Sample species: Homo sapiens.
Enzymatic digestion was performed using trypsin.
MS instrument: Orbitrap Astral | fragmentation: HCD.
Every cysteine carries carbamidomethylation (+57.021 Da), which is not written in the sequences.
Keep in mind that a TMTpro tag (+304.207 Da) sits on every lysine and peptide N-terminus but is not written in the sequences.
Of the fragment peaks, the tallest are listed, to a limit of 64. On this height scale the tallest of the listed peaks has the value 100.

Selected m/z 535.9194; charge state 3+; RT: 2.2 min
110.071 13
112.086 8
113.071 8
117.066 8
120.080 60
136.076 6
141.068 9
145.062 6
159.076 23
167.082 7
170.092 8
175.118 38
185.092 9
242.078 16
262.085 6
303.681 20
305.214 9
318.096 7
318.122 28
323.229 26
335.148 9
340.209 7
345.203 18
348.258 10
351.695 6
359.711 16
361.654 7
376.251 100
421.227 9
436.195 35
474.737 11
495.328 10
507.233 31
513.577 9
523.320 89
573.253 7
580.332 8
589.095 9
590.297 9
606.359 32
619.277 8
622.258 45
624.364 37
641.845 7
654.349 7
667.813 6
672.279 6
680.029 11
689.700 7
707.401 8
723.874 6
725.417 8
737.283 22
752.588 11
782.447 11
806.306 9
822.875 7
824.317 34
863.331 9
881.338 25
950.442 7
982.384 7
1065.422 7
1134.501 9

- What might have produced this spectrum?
  AFTTGSDDATCR
Estimated confidence: 99%

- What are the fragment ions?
  y1 175.12
y2 335.15
y3 436.20
y4 507.23
y5 622.26
y6 737.28
y7 824.32
y8 881.34
y9 982.38
b1 376.25
b2 523.32
b3 624.36
b4 725.42
y2-NH3 318.12
y7-H2O 806.31
y8-H2O 863.33
y10-H2O 1065.42
b3-H2O 606.36
b4-H2O 707.40
a1 348.26
a2 495.33
int GS-CO 117.07
int GS 145.06
int TG 159.08
int TC 262.09
immonium R-NH3 112.09
immonium F 120.08
tag ion 305.21

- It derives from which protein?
  Guanine nucleotide-binding protein G(I)/G(S)/G(T) subunit beta-2 (GNB2, P62879), residues 240 to 251.

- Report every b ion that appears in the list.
  b1, b2, b3 and b4.